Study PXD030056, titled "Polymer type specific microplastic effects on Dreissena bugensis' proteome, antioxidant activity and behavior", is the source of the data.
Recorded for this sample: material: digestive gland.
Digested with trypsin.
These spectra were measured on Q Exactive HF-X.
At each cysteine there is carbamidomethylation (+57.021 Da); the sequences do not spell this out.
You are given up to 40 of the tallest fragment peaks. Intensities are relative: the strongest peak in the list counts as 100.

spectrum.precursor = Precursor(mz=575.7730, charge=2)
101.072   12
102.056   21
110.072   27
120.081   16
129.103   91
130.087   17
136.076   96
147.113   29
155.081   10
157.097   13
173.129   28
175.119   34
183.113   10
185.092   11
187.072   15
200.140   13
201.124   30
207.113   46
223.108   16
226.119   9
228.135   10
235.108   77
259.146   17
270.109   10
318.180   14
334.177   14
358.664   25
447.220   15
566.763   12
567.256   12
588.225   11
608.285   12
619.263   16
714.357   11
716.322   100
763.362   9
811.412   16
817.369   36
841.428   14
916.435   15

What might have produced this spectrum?
YAVTPGDEGGGK (0.99)

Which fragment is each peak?
  102.056 imm. E
  129.103 y1-H2O
  130.087 y1-NH3
  136.076 imm. Y
  147.113 y1
  155.081 internal PG
  173.129 internal VT-CO
  183.113 internal VT-H2O
  187.072 internal EG
  201.124 internal VT
  207.113 a2
  235.108 b2
  270.109 internal PGD
  318.180 y4
  334.177 b3
  358.664 y8++
  447.220 y5
  566.763 precursor-H2O++
  567.256 precursor-NH3++
  619.263 y7
  716.322 y8
  817.369 y9
  916.435 y10

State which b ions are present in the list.
b2 and b3.

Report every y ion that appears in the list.
y1, y4, y5, y7, y8, y9 and y10.